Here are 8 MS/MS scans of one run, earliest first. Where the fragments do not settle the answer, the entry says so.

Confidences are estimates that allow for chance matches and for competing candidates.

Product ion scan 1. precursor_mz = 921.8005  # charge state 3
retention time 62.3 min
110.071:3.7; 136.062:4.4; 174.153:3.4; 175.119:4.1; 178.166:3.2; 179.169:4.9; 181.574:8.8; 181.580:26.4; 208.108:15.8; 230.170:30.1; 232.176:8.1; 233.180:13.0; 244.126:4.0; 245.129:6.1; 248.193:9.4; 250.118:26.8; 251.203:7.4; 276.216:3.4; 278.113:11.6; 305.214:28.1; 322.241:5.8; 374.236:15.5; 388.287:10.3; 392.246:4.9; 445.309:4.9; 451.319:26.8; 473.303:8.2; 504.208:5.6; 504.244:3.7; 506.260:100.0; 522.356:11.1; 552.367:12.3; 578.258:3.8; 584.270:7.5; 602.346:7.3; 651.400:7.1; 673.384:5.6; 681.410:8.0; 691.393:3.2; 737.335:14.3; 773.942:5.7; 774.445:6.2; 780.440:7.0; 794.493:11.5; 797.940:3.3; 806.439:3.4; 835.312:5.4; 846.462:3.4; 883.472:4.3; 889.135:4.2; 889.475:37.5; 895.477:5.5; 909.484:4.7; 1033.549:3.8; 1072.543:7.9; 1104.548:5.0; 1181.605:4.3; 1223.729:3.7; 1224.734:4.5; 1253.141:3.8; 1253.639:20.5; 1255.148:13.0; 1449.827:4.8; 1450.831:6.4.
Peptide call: (tmtpro)-S(ph)VEAGGSTEGK(tmtpro)YEEEAK(tmtpro) - likely; or (tmtpro)-SVEAGGS(ph)TEGK(tmtpro)YEEEAK(tmtpro) - unlikely
These differ only in where the modification sits.
From protein: Solute carrier family 23 member 2 (Slc23a2, Q9EPR4) | Protein positions: 12-28 | Organism: Mus musculus
Explained peaks, assuming the first:
cleaved tag 305.21
y1 451.32
b2-H3PO4 473.30
y2 522.36
b3-H3PO4 602.35
y3 651.40
b4-H3PO4 673.38
y4 780.44
prec-H3PO4^3+ 889.14
y5 909.48
y6 1072.54
b9-H3PO4 1104.55

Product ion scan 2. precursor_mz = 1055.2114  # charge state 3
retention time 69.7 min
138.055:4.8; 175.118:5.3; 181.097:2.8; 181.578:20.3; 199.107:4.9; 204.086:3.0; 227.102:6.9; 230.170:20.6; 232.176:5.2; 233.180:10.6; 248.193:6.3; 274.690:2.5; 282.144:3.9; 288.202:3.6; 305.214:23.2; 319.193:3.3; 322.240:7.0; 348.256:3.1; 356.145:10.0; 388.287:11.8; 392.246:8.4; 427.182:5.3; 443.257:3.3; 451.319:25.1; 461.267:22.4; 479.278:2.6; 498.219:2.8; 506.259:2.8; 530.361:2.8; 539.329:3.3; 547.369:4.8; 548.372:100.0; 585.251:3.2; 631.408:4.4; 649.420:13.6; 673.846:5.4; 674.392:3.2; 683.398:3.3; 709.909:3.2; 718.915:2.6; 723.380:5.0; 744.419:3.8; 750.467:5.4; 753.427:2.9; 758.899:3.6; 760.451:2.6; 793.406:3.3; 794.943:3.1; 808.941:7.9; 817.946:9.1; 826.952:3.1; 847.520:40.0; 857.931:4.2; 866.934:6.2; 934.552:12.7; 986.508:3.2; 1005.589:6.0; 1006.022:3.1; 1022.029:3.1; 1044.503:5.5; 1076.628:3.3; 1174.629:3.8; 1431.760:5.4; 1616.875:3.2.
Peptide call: (tmtpro)-SS(ph)PK(tmtpro)EEVASEPEEAASPTTPK(tmtpro) - confident
Modifications: a TMTpro tag on the N-terminus, phosphorylation on S2, a TMTpro tag on K4 and a TMTpro tag on K21 | Chemical formula: C115[13C]21H223N26[15N]6O50P | Precursor error: -1.0 ppm | Matched intensity: 68% | Backbone bonds with an ion: 13 of 20 | From protein: Nucleolar protein 56 (Nop56, Q9D6Z1) | Protein positions: 528-548 | Organism: Mus musculus
Explained peaks:
internal-PT-H2O 181.10
internal-PT 199.11
internal-EP 227.10
y2^2+ 274.69
cleaved tag 305.21
internal-EPE 356.15
b1 392.25
internal-PEEA 427.18
y1 451.32
b2-H3PO4 461.27
internal-PEEAA 498.22
y2-H2O 530.36
y2 548.37
internal-PEEAAS 585.25
y3-H2O 631.41
y3 649.42
b6^2+ 673.85
b7-H3PO4^2+ 674.39
b8-H3PO4^2+ 709.91
b7^2+ 723.38
y4 750.47
b9-H3PO4^2+ 753.43
b8^2+ 758.90
b9-H2O^2+ 793.41
b10-H3PO4^2+ 817.95
y5 847.52
b10-H2O^2+ 857.93
b10^2+ 866.93
y6 934.55
y7 1005.59
b13^2+ 1044.50
y8 1076.63
y11 1431.76

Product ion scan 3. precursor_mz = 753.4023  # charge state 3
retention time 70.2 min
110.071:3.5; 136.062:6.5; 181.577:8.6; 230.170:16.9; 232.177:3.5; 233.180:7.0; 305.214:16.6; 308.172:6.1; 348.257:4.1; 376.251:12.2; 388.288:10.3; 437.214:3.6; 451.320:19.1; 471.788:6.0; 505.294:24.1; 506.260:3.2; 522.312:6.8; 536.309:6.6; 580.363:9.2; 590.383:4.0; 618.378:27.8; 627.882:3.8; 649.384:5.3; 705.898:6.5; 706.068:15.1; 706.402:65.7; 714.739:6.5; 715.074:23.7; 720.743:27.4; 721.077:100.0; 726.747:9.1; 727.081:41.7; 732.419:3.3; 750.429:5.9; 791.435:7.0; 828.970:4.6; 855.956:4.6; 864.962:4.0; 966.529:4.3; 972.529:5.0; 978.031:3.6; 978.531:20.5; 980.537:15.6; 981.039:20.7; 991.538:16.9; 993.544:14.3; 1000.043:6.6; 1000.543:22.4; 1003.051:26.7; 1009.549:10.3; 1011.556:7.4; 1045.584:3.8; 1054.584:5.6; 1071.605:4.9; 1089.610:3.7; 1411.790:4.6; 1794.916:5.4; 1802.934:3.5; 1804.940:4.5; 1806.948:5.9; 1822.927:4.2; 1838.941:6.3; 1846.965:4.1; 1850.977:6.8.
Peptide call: (tmtpro)-AEIPAREPLETS(ph)EK(tmtpro) - probable; or (tmtpro)-AEIPAREPLET(ph)SEK(tmtpro) - unlikely
These differ only in where the modification sits.
Modifications: a TMTpro tag on the N-terminus, phosphorylation on S12 and a TMTpro tag on K14 | Chemical formula: C83[13C]14H163N20[15N]4O34P | Precursor error: -0.1 ppm | Matched intensity: 24% | Backbone bonds with an ion: 8 of 13 | From protein: Paired immunoglobulin-like type 2 receptor alpha (Pilra, Q2YFS3) | Protein positions: 230-243 | Organism: Mus musculus
Explained peaks, assuming the first:
cleaved tag 305.21
a1 348.26
b1 376.25
y1 451.32
b6^2+ 471.79
b2 505.29
b7^2+ 536.31
y2 580.36
a3 590.38
b3 618.38
y3-H3PO4 649.38
b10^2+ 705.90
prec-H3PO4^3+ 720.74
y4-H3PO4 750.43
b7-NH3 1054.58
b7 1071.61
y7-H3PO4 1089.61

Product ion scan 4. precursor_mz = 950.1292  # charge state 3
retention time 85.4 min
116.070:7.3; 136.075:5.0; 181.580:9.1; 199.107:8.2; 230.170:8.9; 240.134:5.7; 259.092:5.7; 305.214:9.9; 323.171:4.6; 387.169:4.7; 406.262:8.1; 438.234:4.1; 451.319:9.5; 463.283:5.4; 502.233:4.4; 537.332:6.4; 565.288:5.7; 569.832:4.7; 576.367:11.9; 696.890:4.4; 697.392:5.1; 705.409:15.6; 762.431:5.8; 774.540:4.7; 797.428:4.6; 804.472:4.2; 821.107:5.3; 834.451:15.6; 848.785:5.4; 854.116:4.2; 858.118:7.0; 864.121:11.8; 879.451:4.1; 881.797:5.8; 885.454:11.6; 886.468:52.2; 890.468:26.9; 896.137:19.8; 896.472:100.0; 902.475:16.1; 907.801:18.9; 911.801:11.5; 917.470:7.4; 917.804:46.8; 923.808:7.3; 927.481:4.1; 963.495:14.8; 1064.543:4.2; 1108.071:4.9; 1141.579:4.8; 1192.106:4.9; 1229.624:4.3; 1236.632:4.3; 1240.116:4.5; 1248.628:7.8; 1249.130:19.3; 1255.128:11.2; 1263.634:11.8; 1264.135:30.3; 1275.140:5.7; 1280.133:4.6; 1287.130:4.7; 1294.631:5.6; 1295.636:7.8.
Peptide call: (tmtpro)-TGLEEETTEYSS(ph)IRRPLPAAM(ox)P - unlikely; or (tmtpro)-TGLEEETTEYS(ph)SIRRPLPAAM(ox)P - unlikely; or (tmtpro)-TGLEEETTEY(ph)SSIRRPLPAAM(ox)P - unlikely
These differ only in where the modification sits.
From protein: CMRF35-like molecule 1 (Cd300lf, Q6SJQ7) | Protein positions: 316-337 | Organism: Mus musculus
Explained peaks, assuming the first:
y1 116.07
immonium Y 136.08
y2-CH4SO 199.11
cleaved tag 305.21
y4-H2O 387.17
b1 406.26
y5-CH4SO 438.23
b2 463.28
y5 502.23
b3 576.37
b4 705.41
y8-CH4SO 804.47
b5 834.45
prec-H3PO4^3+ 917.47
b6 963.50
b7 1064.54
b9 1294.63
b9 isotope 1295.64

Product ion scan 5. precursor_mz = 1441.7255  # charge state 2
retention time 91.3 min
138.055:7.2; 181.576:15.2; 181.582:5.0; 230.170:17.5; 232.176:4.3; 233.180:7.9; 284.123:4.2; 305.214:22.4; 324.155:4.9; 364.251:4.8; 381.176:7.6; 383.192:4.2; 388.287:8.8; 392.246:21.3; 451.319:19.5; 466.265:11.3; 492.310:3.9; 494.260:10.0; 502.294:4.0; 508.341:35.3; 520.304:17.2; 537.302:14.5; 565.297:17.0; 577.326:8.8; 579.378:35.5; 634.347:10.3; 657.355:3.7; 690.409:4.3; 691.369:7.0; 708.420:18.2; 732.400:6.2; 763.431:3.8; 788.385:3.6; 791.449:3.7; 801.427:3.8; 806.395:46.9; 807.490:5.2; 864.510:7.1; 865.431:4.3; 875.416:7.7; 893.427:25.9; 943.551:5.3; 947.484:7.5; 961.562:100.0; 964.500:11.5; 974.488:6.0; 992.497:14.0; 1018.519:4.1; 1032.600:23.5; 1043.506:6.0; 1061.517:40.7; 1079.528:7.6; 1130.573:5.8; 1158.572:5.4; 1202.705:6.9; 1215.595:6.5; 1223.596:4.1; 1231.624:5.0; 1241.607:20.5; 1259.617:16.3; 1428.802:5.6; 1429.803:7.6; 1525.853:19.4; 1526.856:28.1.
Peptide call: (tmtpro)-SQGGGDSVSPT(ph)PPEGLAPGVEAGK(tmtpro) - probable; or (tmtpro)-SQGGGDSVS(ph)PTPPEGLAPGVEAGK(tmtpro) - unlikely
These differ only in where the modification sits.
Modifications: a TMTpro tag on the N-terminus, phosphorylation on T11 and a TMTpro tag on K24 | Chemical formula: C108[13C]14H199N28[15N]4O45P | Precursor error: +0.3 ppm | Matched intensity: 80% | Backbone bonds with an ion: 20 of 23 | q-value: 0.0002 | From protein: Active breakpoint cluster region-related protein (Abr, Q5SSL4) | Protein positions: 64-87 | Organism: Mus musculus
Explained peaks, assuming the first:
internal-PEG 284.12
cleaved tag 305.21
internal-PPE 324.16
a1 364.25
internal-PPEG 381.18
internal-PGVE 383.19
b1 392.25
y1 451.32
a2 492.31
internal-PPEGL 494.26
b2-H2O 502.29
y2 508.34
b2 520.30
internal-PPEGLA 565.30
b3 577.33
y3 579.38
b4 634.35
y4-H2O 690.41
b5 691.37
y4 708.42
y13^2+ 763.43
b6-H2O 788.39
b6 806.40
y5 807.49
y6 864.51
a7 865.43
b7-H2O 875.42
b7 893.43
y7-H2O 943.55
y7 961.56
a8 964.50
b8-H2O 974.49
b8 992.50
y8 1032.60
b9-H2O 1061.52
b9 1079.53
b10-H2O 1158.57
y10 1202.71
b11-H3PO4 1259.62
y12 1428.80
y12 isotope 1429.80
y13 1525.85
y13 isotope 1526.86

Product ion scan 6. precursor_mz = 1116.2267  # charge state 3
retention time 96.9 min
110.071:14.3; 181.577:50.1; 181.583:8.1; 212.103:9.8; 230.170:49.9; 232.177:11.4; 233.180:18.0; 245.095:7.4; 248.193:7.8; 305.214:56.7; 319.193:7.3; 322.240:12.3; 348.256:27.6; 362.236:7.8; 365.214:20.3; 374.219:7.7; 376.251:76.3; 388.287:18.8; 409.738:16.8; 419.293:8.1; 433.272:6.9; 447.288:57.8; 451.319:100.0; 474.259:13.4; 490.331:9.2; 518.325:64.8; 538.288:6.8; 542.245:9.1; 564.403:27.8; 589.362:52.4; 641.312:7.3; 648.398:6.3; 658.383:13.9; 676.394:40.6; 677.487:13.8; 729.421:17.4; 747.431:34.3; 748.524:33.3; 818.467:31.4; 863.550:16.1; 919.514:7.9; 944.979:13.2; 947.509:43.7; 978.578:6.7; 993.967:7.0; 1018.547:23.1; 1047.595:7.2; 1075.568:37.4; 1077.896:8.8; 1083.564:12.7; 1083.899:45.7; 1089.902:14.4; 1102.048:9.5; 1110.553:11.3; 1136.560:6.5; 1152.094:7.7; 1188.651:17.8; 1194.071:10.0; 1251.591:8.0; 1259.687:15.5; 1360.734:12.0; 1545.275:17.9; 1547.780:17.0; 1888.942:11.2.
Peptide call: (tmtpro)-AAAASAAEAGIATPGTEGERDS(ph)DDALLK(tmtpro) - probable; or (tmtpro)-AAAASAAEAGIATPGT(ph)EGERDSDDALLK(tmtpro) - unlikely
These differ only in where the modification sits.
Modifications: a TMTpro tag on the N-terminus, phosphorylation on S22 and a TMTpro tag on K28 | Chemical formula: C125[13C]14H231N34[15N]4O54P | Precursor error: -0.1 ppm | Matched intensity: 70% | Backbone bonds with an ion: 19 of 27 | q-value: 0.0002
Explained peaks, assuming the first:
cleaved tag 305.21
a1 348.26
b1 376.25
a2 419.29
b2 447.29
y1 451.32
a3 490.33
b3 518.33
y2 564.40
b4 589.36
a5 648.40
b5-H2O 658.38
b5 676.39
y3 677.49
b6-H2O 729.42
b6 747.43
y4 748.52
b7 818.47
y5 863.55
a8 919.51
y15-H3PO4^2+ 944.98
b8 947.51
y6 978.58
y15^2+ 993.97
b9 1018.55
y7-H3PO4 1047.60
b10 1075.57
prec-H3PO4^3+ 1083.56
prec-H3PO4^3+ isotope 1083.90
prec-NH3^3+ 1110.55
y18^2+ 1136.56
b11 1188.65
b12 1259.69
b13 1360.73
y15-H3PO4 1888.94

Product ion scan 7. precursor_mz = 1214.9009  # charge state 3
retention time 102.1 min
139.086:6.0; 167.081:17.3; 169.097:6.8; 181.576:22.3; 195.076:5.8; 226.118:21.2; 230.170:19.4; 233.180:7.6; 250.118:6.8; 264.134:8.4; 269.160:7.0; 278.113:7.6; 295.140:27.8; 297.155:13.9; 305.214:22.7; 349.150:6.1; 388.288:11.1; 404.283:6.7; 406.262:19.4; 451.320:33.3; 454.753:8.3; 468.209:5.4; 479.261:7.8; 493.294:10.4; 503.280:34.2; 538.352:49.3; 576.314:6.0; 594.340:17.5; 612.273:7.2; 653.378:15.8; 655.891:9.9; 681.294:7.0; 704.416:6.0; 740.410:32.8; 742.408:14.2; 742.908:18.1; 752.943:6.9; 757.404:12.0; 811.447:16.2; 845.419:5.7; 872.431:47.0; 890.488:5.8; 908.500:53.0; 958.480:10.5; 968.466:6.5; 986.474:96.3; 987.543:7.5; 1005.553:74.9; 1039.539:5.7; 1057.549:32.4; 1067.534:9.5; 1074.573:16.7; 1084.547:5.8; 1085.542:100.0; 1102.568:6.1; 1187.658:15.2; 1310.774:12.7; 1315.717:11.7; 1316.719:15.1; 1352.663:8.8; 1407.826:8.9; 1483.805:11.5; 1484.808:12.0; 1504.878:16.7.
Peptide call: (tmtpro)-TSTYDNVPTS(ph)PQSQGNPAGALS(ph)PPASDSK(tmtpro) - likely; or (tmtpro)-TSTYDNVPT(ph)SPQSQGNPAGALS(ph)PPASDSK(tmtpro) - unlikely; or (tmtpro)-TSTYDNVPTSPQS(ph)QGNPAGALS(ph)PPASDSK(tmtpro) - unlikely
These differ only in where the modification sits.
From protein: Rho GTPase-activating protein 25 (Arhgap25, Q8BYW1) | Protein positions: 500-528 | Organism: Mus musculus
Explained peaks, assuming the first:
internal-PA 169.10
internal-PQ 226.12
internal-PAGA 297.16
cleaved tag 305.21
b1 406.26
y1 451.32
y6^2+ 454.75
internal-PPASD 468.21
b2 493.29
y7^2+ 503.28
y2 538.35
b3 594.34
internal-PQSQGN 612.27
y3 653.38
y4 740.41
y13-H3PO4^2+ 742.41
y13-H3PO4^2+ isotope 742.91
b4 757.40
y5 811.45
b5 872.43
y6-H2O 890.49
y6 908.50
a6 958.48
b6-H2O 968.47
b6 986.47
y7-H2O 987.54
y7 1005.55
a7 1057.55
b7-H2O 1067.53
y8-H3PO4 1074.57
b7 1085.54
y9-H3PO4 1187.66
y11-H3PO4 1315.72
y11-H3PO4 isotope 1316.72
b10-H3PO4 1352.66
y13-H3PO4 1483.81
y13-H3PO4 isotope 1484.81

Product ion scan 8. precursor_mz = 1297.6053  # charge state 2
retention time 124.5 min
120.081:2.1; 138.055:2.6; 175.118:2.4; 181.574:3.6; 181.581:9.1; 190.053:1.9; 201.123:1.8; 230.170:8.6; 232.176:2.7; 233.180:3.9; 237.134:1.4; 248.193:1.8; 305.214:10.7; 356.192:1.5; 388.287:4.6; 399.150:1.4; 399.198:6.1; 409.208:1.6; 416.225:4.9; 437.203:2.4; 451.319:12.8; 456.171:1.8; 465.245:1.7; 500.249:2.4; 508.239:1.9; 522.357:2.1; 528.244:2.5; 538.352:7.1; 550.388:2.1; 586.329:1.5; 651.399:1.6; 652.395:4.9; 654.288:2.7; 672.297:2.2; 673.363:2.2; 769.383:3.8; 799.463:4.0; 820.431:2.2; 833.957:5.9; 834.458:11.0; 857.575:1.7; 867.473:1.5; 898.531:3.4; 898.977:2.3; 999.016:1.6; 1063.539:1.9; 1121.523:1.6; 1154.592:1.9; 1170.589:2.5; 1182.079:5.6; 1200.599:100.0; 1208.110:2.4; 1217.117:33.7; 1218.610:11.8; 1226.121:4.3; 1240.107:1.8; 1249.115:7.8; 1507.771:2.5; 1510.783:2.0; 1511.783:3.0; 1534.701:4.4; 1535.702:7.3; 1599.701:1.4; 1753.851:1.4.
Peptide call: (ac)-M(ox)LS(ph)EAEEPREVATDVFNSK(tmtpro) - likely; or (ac)-M(ox)LSEAEEPREVAT(ph)DVFNSK(tmtpro) - unlikely
These differ only in where the modification sits.
From protein: Tumor necrosis factor alpha-induced protein 8 (Tnfaip8, Q921Z5) | Protein positions: 1-19 | Organism: Mus musculus
Explained peaks, assuming the first:
immonium F 120.08
b1 190.05
cleaved tag 305.21
y1 451.32
y2 538.35
y3 652.40
y4 799.46
y12^2+ 833.96
y12^2+ isotope 834.46
y5 898.53

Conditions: The sample originates from Mus musculus. Experimental condition: material: bone marrow-derived macrophages. Protein cleavage by trypsin. Run on Orbitrap Eclipse, fragmented with HCD.